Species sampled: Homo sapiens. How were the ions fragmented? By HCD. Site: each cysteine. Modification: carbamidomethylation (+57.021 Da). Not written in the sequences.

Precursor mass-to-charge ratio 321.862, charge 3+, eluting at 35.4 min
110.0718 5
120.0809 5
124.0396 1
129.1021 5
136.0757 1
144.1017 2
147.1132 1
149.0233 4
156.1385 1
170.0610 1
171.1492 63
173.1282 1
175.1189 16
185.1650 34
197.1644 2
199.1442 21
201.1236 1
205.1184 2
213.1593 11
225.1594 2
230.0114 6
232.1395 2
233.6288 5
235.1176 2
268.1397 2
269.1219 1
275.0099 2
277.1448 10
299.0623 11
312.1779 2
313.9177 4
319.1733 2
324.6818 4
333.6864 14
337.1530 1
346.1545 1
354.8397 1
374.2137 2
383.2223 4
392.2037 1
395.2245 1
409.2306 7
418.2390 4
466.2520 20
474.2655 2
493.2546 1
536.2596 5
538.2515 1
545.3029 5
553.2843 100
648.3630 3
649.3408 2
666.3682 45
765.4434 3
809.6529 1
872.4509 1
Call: VVVLSGPHR
Conf.: high, 99%
Mods: none
Explained intensity: 84%
Cleavages seen: 7 of 8
From protein: G-patch domain and KOW motifs-containing protein (GPKOW, Q92917)
Measured neutral mass: 962.564 Da
Order not shown by the fragments: none
Marked peaks: 175.12 = y1, 312.18 = y2, 409.23 = y3, 205.12 = y3++, 466.25 = y4, 233.63 = y4++, 553.28 = y5, 277.14 = y5++, 666.37 = y6, 333.69 = y6++, 765.44 = y7, 383.22 = y7++, 199.14 = b2, 392.20 = y3-NH3, 536.26 = y5-NH3, 268.14 = y5-H2O++, 648.36 = y6-H2O, 649.34 = y6-NH3, 324.68 = y6-H2O++, 374.21 = y7-H2O++, 171.15 = a2, 173.13 = int. LS-CO, 185.17 = int. VL-CO, 201.12 = int. LS, 213.16 = int. VL, 235.12 = int. PH, 110.07 = H immonium